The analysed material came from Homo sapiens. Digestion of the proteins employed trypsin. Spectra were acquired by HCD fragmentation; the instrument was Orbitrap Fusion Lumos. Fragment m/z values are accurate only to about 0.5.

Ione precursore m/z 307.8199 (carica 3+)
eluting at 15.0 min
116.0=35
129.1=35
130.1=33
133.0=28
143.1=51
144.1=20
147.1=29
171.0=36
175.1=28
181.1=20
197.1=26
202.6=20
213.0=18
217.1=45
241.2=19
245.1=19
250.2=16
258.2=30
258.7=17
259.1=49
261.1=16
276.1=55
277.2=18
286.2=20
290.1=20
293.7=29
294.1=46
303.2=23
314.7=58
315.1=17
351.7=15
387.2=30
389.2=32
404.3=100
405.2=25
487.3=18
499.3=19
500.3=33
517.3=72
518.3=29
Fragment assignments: 147.1 y1 +K, 303.2 y2 +R, 404.3 y3 +T, 202.6 y3++, 517.3 y4 +L, 259.1 y4++, 276.1 b2 +C(cam)D, 129.1 y1-H2O, 286.2 y2-NH3, 133.0 a1, 518.3 y4 13C
Proposed peptide: C(cam)DELTRK (prob. 99%)
Modifications: carbamidomethylation on C1; Monoisotopic mass: 920.4386 Da; Intensity explained: 37%; Backbone bonds with an ion: 5 of 6; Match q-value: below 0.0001; Protein's organism: Homo sapiens; Order taken from the database: C1-D2